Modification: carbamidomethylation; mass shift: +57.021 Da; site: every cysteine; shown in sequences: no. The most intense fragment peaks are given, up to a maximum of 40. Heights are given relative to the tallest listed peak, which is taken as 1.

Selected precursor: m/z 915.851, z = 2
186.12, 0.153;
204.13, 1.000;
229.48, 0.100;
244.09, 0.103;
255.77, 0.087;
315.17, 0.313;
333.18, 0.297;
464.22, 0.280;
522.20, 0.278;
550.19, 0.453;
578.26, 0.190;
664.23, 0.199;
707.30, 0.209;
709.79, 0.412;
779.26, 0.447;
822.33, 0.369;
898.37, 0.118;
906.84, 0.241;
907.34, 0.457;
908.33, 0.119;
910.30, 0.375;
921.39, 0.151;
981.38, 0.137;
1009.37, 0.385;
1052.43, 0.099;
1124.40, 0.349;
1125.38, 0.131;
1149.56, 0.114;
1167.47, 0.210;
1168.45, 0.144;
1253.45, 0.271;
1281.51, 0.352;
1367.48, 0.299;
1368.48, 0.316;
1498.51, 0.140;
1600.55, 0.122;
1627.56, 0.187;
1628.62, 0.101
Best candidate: EN(-17.03)GEHNDMVDENMEGK, 60%
Observed mass: 1829.687 Da
Annotation: 204.13 [y2] | 907.34 [precursor-NH3++] | 550.19 [b5] | 779.26 [b7] | 709.79 [y12++] | 1009.37 [b9] | 910.30 [b8] | 822.33 [y7] | 1281.51 [y11] | 1124.40 [b10] | 1368.48 [b12 13C] | 315.17 [y3-H2O] | 1367.48 [b12] | 333.18 [y3] | 464.22 [y4] | 1253.45 [b11] | 906.84 [precursor-H2O++] | 1167.47 [y10] | 707.30 [y6] | 664.23 [b6] | 578.26 [y5] | 1627.56 [b14] | 186.12 [y2-H2O] | 921.39 [y8] | 1498.51 [b13] | 981.38 [a9] | 244.09 [internal EN]

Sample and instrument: Digest: trypsin. Spectra were acquired by HCD fragmentation.